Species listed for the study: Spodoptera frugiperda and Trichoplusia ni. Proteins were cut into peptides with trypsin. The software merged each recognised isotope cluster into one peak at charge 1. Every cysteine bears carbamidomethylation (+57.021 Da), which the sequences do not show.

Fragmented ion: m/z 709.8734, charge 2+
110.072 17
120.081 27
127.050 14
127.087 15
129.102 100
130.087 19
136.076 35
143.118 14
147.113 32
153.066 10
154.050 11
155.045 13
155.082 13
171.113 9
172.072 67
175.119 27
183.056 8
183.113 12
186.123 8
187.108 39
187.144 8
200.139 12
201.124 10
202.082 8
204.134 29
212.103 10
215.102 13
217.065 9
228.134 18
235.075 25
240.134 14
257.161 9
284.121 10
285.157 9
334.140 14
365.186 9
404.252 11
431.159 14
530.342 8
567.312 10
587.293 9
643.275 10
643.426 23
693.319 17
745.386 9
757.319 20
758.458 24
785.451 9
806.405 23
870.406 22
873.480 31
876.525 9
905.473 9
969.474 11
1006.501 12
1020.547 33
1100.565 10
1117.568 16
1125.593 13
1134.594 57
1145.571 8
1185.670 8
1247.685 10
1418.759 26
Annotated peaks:
mz,ion
147.113,y1
530.342,y4
643.426,y5
758.458,y6
873.480,y7
1020.547,y8
1134.594,y9
1247.685,y10
172.072,b2
285.157,b3
129.102,y1-H2O
130.087,y1-NH3
1117.568,y9-NH3
155.045,b2-NH3
257.161,a3
120.081,imm. F
Top candidate: GNINFDDLNIRK
Assignment confidence: high
Competing matches: n/a
Modified residues: none
Formula: C61H99N19O20
Calculated monoisotopic mass: 1417.7314 Da
Precursor mass error: +0.6 ppm
Explained intensity: 41%
Precursor neutral mass: 1417.732 Da